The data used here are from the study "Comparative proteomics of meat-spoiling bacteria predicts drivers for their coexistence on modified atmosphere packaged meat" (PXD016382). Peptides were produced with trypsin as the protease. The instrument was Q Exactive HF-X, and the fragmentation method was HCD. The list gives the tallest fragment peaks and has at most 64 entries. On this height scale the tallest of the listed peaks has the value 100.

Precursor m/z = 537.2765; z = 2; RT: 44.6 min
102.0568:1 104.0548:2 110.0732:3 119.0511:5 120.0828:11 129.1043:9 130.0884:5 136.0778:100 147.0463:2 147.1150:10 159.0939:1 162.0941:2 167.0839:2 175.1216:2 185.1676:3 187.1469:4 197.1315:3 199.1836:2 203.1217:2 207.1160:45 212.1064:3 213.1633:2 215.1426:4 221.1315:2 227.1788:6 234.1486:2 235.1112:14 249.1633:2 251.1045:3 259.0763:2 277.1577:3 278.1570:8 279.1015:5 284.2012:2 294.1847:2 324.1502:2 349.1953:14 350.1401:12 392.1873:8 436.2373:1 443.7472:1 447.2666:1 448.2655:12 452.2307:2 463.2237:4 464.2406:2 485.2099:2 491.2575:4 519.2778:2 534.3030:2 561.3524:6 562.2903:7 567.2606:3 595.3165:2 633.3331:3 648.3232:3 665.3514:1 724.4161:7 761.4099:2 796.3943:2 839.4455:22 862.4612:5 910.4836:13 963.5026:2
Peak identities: immonium Y 136.0778 | a(2) 207.1160 | y(7) 839.4455 | b(2) 235.1112 | y(3) 349.1953 | y(8) 910.4836 | y(4) 448.2655 | b(3) 350.1401 | y(1) 147.1150 | y(1)-H2O 129.1043 | DYI internal 392.1873 | y(2) 278.1570 | y(6) 724.4161 | y(5) 561.3524 | y(1)-NH3 130.0884 | DY internal 279.1015 | DYIV internal 491.2575 | ADYI internal 463.2237 | DY-CO internal 251.1045 | IV-CO internal 185.1676 | YI internal 277.1577 | b(7) 796.3943 | IVA internal 284.2012 | immonium M 104.0548 | YI-CO internal 249.1633 | IV internal 213.1633 | YIVA internal 447.2666
Candidate peptides:
1. YADYIVAMK | very high
Mods: none; Elemental formula: C50H76N10O14S; Error: +11.3 ppm; Intensity explained: 76%; Bond coverage: 8 of 8; Source protein: ABC transporter ATP-binding protein (fhuC, A0A1D2LKN1); Position in protein: 205-213; Observed mass: 1072.538 Da; Order not fixed by the main ion series: none